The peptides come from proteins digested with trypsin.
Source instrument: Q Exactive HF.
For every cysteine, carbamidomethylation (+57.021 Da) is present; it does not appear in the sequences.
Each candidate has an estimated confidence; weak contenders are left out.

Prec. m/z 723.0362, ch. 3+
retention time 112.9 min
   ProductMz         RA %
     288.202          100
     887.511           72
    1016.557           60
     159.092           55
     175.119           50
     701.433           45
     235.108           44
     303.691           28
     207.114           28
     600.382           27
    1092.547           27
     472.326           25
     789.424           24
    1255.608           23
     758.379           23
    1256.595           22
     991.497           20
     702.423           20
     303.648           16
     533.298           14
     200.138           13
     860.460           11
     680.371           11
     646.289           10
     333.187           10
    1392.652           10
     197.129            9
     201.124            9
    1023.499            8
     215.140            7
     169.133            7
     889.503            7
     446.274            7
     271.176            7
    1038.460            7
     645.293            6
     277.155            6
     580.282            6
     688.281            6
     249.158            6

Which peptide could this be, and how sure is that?
YAVGGFNTNNLEWTQAILR (confidence 0.99)

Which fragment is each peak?
imm(W) = 159.092, y1 = 175.119, a2 = 207.114, b2 = 235.108, y2-NH3 = 271.176, y2 = 288.202, y4 = 472.326, y5 = 600.382, y6 = 701.433, y7 = 887.511, y8 = 1016.557, b10 = 1038.460

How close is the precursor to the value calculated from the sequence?
Using the theoretical m/z of 723.0359, one obtains an error of +0.4 ppm.

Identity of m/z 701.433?
Assignment for m/z 701.433: y6, i.e. the last 6 residues (TQAILR), charge 1+.

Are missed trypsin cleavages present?
None.

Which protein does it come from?
Fructose-bisphosphate aldolase (IGS65_008215, A0AAX1K1L9), residues 18 to 36.